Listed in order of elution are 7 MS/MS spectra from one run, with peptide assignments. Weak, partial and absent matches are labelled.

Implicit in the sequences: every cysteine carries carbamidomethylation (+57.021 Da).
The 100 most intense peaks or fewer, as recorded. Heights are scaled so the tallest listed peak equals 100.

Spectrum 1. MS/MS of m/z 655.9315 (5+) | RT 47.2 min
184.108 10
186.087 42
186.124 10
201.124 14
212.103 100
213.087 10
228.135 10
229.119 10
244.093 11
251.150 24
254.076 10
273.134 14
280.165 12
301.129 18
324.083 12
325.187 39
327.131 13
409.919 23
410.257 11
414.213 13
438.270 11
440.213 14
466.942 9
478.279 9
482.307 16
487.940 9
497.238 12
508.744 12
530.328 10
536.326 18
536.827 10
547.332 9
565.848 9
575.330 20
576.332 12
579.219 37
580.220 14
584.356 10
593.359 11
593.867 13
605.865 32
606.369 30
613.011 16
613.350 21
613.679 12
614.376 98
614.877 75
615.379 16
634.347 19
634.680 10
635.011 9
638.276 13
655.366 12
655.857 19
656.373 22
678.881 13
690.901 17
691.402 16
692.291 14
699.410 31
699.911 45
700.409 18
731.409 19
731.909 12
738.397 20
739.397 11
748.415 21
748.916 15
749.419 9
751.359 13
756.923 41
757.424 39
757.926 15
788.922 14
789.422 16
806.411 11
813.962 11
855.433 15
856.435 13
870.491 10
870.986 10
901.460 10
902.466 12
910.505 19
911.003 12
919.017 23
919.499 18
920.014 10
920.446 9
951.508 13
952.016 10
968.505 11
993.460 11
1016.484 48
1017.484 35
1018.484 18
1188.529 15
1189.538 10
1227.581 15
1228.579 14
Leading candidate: NAGDPNILHYYDPN[Deamidated]IDSM[Oxidation]PAAPPRRPIPR as its M+1 isotope
Match confidence: weak, 45%
Other possibilities: NAGDPNILHYYDPNIDSM[Oxidation]PAAPPRRPIPR as its M+2 isotope (weak, 40%)
The extra dalton could be deamidation or an isotope peak.
From protein: Flagellum targeting protein kharon1 (LMXM_36_5850, E9AU20)
Protein positions: 458-486
Taxon: Leishmania mexicana
Interpreted peaks, taking the likeliest candidate: y4 (482.307), y9++ (530.328), y10++ (565.848), y11++ (614.376), y11+++ (409.919), y13++ (731.409), y13+++ (487.940), y14++ (788.922), y17++ (951.508), b2 (186.087), y11-NH3++ (605.865), y13-CH4SO++ (699.410), y14-CH4SO++ (756.923), y17-CH4SO++ (919.499), AGD internal (244.093), PNI internal (325.187), DPN internal (327.131), LHY internal (414.213), PNIL internal (438.270), DPNI internal (440.213), NILH internal (478.279), PNILH internal (575.330), HYYD internal (579.219), PNILHY internal (738.397), y11+++ isotope (410.257), PNILH internal isotope (576.332), HYYD internal isotope (580.220), y11-NH3++ isotope (606.369), y11++ isotope (614.877), y11++ 2nd isotope (615.379), y13-CH4SO++ isotope (699.911), y13-CH4SO++ 2nd isotope (700.409), y13++ isotope (731.909), PNILHY internal isotope (739.397), y14-CH4SO++ isotope (757.424), y14-CH4SO++ 2nd isotope (757.926), y14++ isotope (789.422), y17++ isotope (952.016)

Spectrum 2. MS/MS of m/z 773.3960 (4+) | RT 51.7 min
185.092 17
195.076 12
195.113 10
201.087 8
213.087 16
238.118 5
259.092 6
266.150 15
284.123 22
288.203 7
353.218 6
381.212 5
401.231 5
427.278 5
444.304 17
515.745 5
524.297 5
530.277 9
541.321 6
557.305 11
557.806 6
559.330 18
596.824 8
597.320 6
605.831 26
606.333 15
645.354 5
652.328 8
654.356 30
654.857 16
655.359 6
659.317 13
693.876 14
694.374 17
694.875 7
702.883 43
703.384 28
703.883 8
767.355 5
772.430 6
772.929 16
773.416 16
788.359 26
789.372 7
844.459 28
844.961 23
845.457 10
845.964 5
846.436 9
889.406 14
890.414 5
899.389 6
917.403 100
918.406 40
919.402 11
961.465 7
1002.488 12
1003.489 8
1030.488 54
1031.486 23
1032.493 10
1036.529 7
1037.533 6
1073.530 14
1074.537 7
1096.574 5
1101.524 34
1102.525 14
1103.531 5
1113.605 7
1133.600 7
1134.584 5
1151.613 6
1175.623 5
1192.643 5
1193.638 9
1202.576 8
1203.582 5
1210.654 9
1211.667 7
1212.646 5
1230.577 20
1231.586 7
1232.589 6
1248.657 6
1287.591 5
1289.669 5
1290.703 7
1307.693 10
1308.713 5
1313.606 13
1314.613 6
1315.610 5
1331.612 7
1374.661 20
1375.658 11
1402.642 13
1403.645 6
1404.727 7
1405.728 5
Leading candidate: RIMEEEELAETAPSVPPPPQTIDDLRR as its M+1 isotope
Match confidence: very strong, 99%
Bond coverage: 16 of 26
From protein: C2 domain-containing protein (LMXM_14_1440, E9APZ2)
Protein positions: 66-92
Taxon: Leishmania mexicana
Interpreted peaks: y3 (444.304), y4 (559.330), y9 (1113.605), y9++ (557.305), y10 (1210.654), y10++ (605.831), y11 (1307.693), y11++ (654.356), y12++ (702.883), y15++ (844.459), y21++ (1151.613), b3 (401.231), b4 (530.277), b5 (659.317), b6 (788.359), b7 (917.403), b8 (1030.488), b8++ (515.745), b9 (1101.524), b10 (1230.577), b11 (1331.612), b12 (1402.642), y3-NH3 (427.278), y4-H2O (541.321), y9-NH3 (1096.574), y10-H2O (1192.643), y10-NH3 (1193.638), y10-H2O++ (596.824), y11-H2O++ (645.354), y12-H2O++ (693.876), y12-NH3++ (694.374), b7-H2O (899.389), b11-H2O (1313.606), a7 (889.406), a8 (1002.488), a9 (1073.530), a10 (1202.576), a12 (1374.661), PS internal (185.092), PP internal (195.113), AE internal (201.087), EE internal (259.092), PSVP internal (381.212), PPQTID internal (652.328), y9++ isotope (557.806), y10++ isotope (606.333), y11++ isotope (654.857), y11++ 2nd isotope (655.359), y12-NH3++ isotope (694.875), y12++ isotope (703.384), y12++ 2nd isotope (703.883), y15++ isotope (844.961), y15++ 2nd isotope (845.457), y15++ 3rd isotope (845.964), a7 isotope (890.414), b7 isotope (918.406), b7 2nd isotope (919.402), a8 isotope (1003.489), b8 isotope (1031.486), b8 2nd isotope (1032.493), a9 isotope (1074.537), b9 isotope (1102.525), b9 2nd isotope (1103.531), a10 isotope (1203.582), y10 isotope (1211.667), b10 isotope (1231.586), b10 2nd isotope (1232.589), b11-H2O isotope (1314.613), b11-H2O 2nd isotope (1315.610), a12 isotope (1375.658), b12 isotope (1403.645)

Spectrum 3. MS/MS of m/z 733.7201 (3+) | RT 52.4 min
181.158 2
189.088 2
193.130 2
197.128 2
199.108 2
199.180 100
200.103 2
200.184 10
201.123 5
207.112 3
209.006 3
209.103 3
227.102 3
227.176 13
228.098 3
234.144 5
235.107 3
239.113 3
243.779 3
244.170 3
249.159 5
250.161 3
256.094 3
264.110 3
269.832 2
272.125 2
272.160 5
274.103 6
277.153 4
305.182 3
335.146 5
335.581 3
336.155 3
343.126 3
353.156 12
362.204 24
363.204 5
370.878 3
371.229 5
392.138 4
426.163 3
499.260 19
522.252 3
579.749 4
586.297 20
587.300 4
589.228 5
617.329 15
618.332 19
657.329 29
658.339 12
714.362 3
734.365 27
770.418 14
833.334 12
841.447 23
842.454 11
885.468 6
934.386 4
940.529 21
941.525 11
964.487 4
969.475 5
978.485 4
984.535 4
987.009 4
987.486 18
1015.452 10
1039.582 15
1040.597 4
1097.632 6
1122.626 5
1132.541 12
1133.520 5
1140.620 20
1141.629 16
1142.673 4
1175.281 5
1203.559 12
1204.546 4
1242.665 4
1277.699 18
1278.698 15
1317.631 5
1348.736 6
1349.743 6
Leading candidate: LLN[Deamidated]GTSTYAHTVVAIASHGASK
Match confidence: strong, 85%
Precursor error: +2.4 ppm
Bond coverage: 14 of 21
From protein: DM10 domain-containing protein (LMXM_27_0870, E9AYY9)
Protein positions: 735-756
Taxon: Leishmania mexicana
Interpreted peaks: y2 (234.144), y3 (305.182), y4 (362.204), y5 (499.260), y6 (586.297), y7 (657.329), y8 (770.418), y9 (841.447), y10 (940.529), y11 (1039.582), y12 (1140.620), y13 (1277.699), y14 (1348.736), y20++ (987.009), b2 (227.176), y12-H2O (1122.626), y20-NH3++ (978.485), a2 (199.180), TS internal (189.088), TV internal (201.123), YA-CO internal (207.112), AH internal (209.103), YA internal (235.107), HT internal (239.113), N[Deamidated]GT-H2O internal (256.094), IAS internal (272.160), N[Deamidated]GT internal (274.103), TYA internal (336.155), ASHG internal (353.156), TVVA internal (371.229), a2 isotope (200.184), y4 isotope (363.204), y6 isotope (587.300), y9 isotope (842.454), y10 isotope (941.525), y12 isotope (1141.629), y13 isotope (1278.698), y14 isotope (1349.743)

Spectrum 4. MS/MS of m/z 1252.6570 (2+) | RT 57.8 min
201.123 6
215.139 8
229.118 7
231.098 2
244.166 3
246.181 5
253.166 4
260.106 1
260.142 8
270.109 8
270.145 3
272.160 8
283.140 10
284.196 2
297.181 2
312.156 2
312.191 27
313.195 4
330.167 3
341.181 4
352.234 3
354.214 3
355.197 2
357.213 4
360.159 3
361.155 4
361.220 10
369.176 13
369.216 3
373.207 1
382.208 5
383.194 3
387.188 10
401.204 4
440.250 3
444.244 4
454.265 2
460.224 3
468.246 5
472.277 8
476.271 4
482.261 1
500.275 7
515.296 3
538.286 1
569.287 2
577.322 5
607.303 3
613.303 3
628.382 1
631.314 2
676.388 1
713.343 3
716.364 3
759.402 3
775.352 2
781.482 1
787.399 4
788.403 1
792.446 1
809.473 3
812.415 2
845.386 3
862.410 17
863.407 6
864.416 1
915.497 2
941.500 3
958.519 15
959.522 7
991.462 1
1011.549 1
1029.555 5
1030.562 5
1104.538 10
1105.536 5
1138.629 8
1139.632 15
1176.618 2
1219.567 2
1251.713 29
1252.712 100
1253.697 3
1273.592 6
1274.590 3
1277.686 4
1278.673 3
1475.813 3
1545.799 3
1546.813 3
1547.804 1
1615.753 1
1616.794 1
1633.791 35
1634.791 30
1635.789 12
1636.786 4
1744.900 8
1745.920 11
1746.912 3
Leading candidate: VETGIMKPGDVVTFAPANVTTEVK as its M+1 isotope
Match confidence: very strong, 99%
Bond coverage: 15 of 23
Interpreted peaks: y2 (246.181), y4 (476.271), y5 (577.322), y6 (676.388), y9 (958.519), y10 (1029.555), y11 (1176.618), y12 (1277.686), y14 (1475.813), y17 (1744.900), b2 (229.118), b3 (330.167), b4 (387.188), b5 (500.275), b6 (631.314), b7 (759.402), b15 (1545.799), y3-H2O (357.213), y9-NH3 (941.500), y10-H2O (1011.549), y15-NH3++ (787.399), b3-H2O (312.156), b4-H2O (369.176), b5-H2O (482.261), b6-H2O (613.303), a2 (201.123), a5 (472.277), PGD internal (270.109), TGI internal (272.160), PAN internal (283.140), PANV internal (382.208), ETGI internal (401.204), PGDVV internal (468.246), y9 isotope (959.522), y10 isotope (1030.562), b15 isotope (1546.813), b15 2nd isotope (1547.804)

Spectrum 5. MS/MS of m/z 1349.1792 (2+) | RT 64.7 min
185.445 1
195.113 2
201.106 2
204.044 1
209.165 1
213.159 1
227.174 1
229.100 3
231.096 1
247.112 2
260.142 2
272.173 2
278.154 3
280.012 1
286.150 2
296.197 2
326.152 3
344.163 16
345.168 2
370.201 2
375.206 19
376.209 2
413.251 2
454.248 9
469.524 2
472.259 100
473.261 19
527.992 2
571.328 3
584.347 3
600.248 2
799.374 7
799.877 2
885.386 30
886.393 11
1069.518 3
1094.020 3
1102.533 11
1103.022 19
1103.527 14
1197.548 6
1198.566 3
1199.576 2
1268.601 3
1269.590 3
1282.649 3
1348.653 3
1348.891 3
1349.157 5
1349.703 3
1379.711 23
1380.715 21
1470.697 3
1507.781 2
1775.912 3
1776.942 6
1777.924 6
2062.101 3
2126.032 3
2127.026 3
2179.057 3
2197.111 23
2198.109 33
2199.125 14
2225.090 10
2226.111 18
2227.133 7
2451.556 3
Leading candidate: ERPANAMDALGAASNQLLSGSAVPPMK as its M+1 isotope
Match confidence: strong, 90%
Bond coverage: 11 of 26
From protein: Flagellar radial spoke protein-like (LMXM_08_29_0660, E9AM12)
Protein positions: 28-54
Taxon: Leishmania mexicana
Interpreted peaks: y2 (278.154), y3 (375.206), y4 (472.259), y5 (571.328), b2 (286.150), b4 (454.248), b8 (885.386), b10 (1069.518), b12 (1197.548), b13 (1268.601), b16++ (799.374), b22 (2126.032), b23 (2225.090), y2-H2O (260.142), y23-NH3 (2226.111), a23 (2197.111), PP internal (195.113), PM-CO internal (201.106), LL internal (227.174), PM internal (229.100), PPM internal (326.152), PANAMD internal (600.248), y3 isotope (376.209), y4 isotope (473.261), b16++ isotope (799.877), b8 isotope (886.393), b22 isotope (2127.026), a23 isotope (2198.109), a23 2nd isotope (2199.125), y23-NH3 isotope (2227.133)

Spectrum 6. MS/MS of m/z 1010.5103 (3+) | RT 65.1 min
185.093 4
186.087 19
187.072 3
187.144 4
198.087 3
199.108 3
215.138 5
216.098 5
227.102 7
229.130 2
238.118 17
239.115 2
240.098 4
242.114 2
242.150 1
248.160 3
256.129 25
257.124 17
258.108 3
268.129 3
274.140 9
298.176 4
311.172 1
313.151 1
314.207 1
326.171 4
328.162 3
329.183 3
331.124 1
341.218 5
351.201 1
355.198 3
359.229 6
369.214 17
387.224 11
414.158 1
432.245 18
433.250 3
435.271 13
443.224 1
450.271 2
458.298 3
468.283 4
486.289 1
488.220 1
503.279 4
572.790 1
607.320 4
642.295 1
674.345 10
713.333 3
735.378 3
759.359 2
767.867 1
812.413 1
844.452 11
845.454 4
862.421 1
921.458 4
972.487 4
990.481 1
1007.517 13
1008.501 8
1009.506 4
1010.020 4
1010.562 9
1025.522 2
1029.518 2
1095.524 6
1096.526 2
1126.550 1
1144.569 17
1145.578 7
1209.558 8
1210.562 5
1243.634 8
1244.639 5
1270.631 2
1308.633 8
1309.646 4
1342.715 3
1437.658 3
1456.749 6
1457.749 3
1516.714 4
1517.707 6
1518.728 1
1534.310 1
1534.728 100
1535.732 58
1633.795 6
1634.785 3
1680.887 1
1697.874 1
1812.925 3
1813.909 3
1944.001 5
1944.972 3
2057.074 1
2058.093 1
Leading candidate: NAAATTN[Deamidated]SQLLMDQLNVVHYGIGNAPSTK
Match confidence: very weak, 35%
Other possibilities: NAAATTNSQLLMDQLNVVHYGIGNAPSTK as its M+1 isotope (very weak, 30%); NAAATTNSQ[Deamidated]LLMDQLNVVHYGIGNAPSTK (very weak, 20%)
The extra dalton could be deamidation or an isotope peak.
From protein: Uncharacterized protein (LMXM_32_2440, E9B483)
Protein positions: 314-342
Taxon: Leishmania mexicana
Interpreted peaks, taking the likeliest candidate: y2 (248.160), y4 (432.245), y5 (503.279), y7 (674.345), y9 (844.452), y10 (1007.517), y11 (1144.569), y11++ (572.790), y12 (1243.634), y13 (1342.715), y14 (1456.749), y16 (1697.874), y17 (1812.925), y18 (1944.001), y18++ (972.487), y19 (2057.074), b2 (186.087), b3 (257.124), b4 (328.162), y10-NH3 (990.481), y11-H2O (1126.550), y16-NH3 (1680.887), b3-H2O (239.115), b3-NH3 (240.098), a3 (229.130), APS-H2O internal (238.118), APS internal (256.129), ATT internal (274.140), SQL-H2O internal (311.172), SQL internal (329.183), N[Deamidated]SQ internal (331.124), LMDQ internal (488.220), y4 isotope (433.250), y9 isotope (845.454), y11 isotope (1145.578), y12 isotope (1244.639), y14 isotope (1457.749), y19 isotope (2058.093)

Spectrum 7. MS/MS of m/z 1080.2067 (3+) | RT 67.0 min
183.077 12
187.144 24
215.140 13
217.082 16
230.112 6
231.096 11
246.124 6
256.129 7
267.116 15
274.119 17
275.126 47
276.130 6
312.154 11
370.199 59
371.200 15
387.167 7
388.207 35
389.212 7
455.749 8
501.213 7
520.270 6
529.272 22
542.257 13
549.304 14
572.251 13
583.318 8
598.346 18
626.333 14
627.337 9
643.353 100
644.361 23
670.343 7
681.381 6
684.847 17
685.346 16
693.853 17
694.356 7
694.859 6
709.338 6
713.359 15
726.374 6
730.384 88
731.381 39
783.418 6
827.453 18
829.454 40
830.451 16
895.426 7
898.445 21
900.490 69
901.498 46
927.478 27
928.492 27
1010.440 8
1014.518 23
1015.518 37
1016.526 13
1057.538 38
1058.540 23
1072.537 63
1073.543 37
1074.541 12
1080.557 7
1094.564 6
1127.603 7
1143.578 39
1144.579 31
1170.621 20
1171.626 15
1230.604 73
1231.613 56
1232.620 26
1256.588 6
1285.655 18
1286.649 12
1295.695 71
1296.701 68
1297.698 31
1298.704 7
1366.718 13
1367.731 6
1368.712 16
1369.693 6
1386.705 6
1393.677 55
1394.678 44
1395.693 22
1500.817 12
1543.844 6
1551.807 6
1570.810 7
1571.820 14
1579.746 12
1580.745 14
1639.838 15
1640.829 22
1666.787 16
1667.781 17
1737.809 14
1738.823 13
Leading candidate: HHLPLTQTEIDTLASWYSAGDAVSPGTGGVR as its M+2 isotope
Match confidence: very strong, 99%
Bond coverage: 20 of 30
From protein: EF-hand domain-containing protein (LMXM_11_0810, E9ANM5)
Protein positions: 684-714
Taxon: Leishmania mexicana
Interpreted peaks: y7 (643.353), y8 (730.384), y9 (829.454), y10 (900.490), y11 (1015.518), y12 (1072.537), y13 (1143.578), y14 (1230.604), y15 (1393.677), y16 (1579.746), y17 (1666.787), y18 (1737.809), b2 (275.126), b3 (388.207), b5 (598.346), b7 (827.453), b9 (1057.538), b9++ (529.272), b10 (1170.621), b11 (1285.655), b12 (1386.705), b12++ (693.853), b14 (1570.810), y7-NH3 (626.333), y8-NH3 (713.359), b3-H2O (370.199), b6-H2O (681.381), b8-H2O++ (455.749), b9-H2O++ (520.270), b12-H2O++ (684.847), b15-H2O (1639.838), b15-NH3 (1640.829), LT-CO internal (187.144), LT internal (215.140), DT internal (217.082), TQ internal (230.112), TE internal (231.096), SW-CO internal (246.124), PGT internal (256.129), SW internal (274.119), PLTQTE internal (670.343), b2 isotope (276.130), b3-H2O isotope (371.200), b3 isotope (389.212), y7-NH3 isotope (627.337), y7 isotope (644.361), b12-H2O++ isotope (685.346), b12++ isotope (694.356), b12++ 2nd isotope (694.859), y8 isotope (731.381), y9 isotope (830.451), y10 isotope (901.498), y11 isotope (1016.526), b9 isotope (1058.540), y12 isotope (1073.543), y12 2nd isotope (1074.541), y13 isotope (1144.579), b10 isotope (1171.626), y14 isotope (1231.613), y14 2nd isotope (1232.620), b11 isotope (1286.649), y15 isotope (1394.678), y15 2nd isotope (1395.693), b14 isotope (1571.820), y16 isotope (1580.745), y17 isotope (1667.781), y18 isotope (1738.823)

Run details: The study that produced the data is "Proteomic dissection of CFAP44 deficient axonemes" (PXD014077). Taxon: Leishmania mexicana MHOM/GT/2001/U1103. Promastigotes extracted with 1% octylglucoside, then 1M NaCl; flagellar skeletons purified by sucrose gradient centrifugation; FASP tryptic digestion; LC-MS/MS on Q Exactive; label-free quantitation (SINQ). Conditions of this sample: strain: MHOM/GT/2001/U1103 Cas9 T7; material: flagellar skeletons (axonemes) of promastigotes; genotype: parental (Cas9 T7); extract: detergent- and salt-insoluble flagellar skeleton fraction. enzyme=trypsin. The peptide ions were fragmented by HCD; the mass spectrometer was Q Exactive.